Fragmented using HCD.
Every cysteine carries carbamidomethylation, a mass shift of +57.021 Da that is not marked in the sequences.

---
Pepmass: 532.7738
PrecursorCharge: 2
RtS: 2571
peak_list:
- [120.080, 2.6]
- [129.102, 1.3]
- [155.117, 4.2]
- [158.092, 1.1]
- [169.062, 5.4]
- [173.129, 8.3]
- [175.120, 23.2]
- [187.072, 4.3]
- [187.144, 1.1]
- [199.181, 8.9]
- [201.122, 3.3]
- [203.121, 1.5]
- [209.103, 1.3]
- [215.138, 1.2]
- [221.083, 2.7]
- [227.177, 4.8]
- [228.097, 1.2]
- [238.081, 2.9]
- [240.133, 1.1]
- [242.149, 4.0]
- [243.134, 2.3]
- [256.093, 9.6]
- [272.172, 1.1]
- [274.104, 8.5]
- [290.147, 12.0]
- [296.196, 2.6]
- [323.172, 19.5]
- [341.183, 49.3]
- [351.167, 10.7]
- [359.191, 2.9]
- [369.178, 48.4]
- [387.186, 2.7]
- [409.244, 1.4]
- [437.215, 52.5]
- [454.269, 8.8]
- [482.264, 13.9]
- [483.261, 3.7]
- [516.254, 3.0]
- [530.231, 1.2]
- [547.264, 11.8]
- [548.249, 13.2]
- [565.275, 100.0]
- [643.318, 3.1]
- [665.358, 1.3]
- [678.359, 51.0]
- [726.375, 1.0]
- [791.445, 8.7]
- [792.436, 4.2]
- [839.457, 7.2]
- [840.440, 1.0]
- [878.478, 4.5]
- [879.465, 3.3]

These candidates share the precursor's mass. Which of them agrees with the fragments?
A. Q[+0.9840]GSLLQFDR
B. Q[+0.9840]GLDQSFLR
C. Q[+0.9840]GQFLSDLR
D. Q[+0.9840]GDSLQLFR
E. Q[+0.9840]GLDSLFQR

The peptide is Q[+0.9840]GSLLQFDR (A).

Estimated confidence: 99%
Peak identities: y4 565.275; y3 437.215; y5 678.359; b4-H2O 369.178; y1 175.120; b5-H2O 482.264; y4-NH3 548.249; y2 290.147; y4-H2O 547.264; b3-H2O 256.093; int(LL-CO) 199.181; y6 791.445; b3 274.104; int(SL-CO) 173.129; b2-H2O 169.062; int(LL) 227.177; y7 878.478; b2 187.072; int(LQ) 242.149; int(SL) 201.122; a4 359.191; b4 387.186; immonium F 120.080; y1-NH3 158.092